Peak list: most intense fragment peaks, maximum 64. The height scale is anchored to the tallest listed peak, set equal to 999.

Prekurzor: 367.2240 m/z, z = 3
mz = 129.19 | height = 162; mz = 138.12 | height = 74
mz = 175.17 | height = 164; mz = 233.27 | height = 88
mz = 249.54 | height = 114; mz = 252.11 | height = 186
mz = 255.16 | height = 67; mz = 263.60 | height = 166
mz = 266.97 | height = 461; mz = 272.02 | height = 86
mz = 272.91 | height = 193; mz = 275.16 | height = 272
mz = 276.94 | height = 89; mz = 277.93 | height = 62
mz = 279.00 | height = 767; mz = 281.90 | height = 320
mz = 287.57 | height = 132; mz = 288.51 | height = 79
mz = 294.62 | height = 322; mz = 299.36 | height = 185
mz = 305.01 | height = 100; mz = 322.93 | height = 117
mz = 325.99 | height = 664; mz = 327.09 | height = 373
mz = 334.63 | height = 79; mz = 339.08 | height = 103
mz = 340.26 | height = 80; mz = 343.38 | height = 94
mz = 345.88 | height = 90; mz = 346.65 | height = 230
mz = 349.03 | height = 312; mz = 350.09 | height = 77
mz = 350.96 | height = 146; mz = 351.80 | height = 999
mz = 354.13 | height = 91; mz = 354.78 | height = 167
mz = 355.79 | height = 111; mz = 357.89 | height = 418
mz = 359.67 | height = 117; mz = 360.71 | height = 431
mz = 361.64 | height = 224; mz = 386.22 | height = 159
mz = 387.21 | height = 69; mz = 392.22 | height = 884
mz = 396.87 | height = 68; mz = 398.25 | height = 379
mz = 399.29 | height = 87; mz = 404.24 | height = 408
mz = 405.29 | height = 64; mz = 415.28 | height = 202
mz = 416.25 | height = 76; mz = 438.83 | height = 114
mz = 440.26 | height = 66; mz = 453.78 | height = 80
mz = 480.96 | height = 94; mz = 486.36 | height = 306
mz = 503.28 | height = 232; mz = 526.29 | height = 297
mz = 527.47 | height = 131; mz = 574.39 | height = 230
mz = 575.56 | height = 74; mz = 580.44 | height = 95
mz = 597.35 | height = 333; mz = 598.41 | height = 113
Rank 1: (+57.02)-RIAQAVEKK
Chance of being right: 55%
Observed mass: 1098.650 Da
Annotated peaks: y2²⁺ = 138.12, y4²⁺ = 252.11, b4²⁺ = 263.60, y2 = 275.16, y5²⁺ = 287.57, b5²⁺ = 299.36, b6²⁺ = 349.03, y6²⁺ = 351.80, y3-H2O = 386.22, b3 = 398.25, b3 isotope = 399.29, y3 = 404.24, y3 isotope = 405.29, y4 = 503.28, b4 = 526.29, b4 isotope = 527.47, y5 = 574.39, y5 isotope = 575.56, b5 = 597.35, b5 isotope = 598.41

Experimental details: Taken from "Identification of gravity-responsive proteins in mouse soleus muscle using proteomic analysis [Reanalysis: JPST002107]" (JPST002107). In terms of species, the sample is from Mus musculus. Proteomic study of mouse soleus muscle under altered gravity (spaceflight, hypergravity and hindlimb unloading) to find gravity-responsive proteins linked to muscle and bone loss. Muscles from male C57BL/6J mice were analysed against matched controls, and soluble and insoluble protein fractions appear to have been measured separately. The digesting enzyme was trypsin. Setup: LTQ Orbitrap Elite, CID. MS2 resolution: low (0.5 m/z tolerance).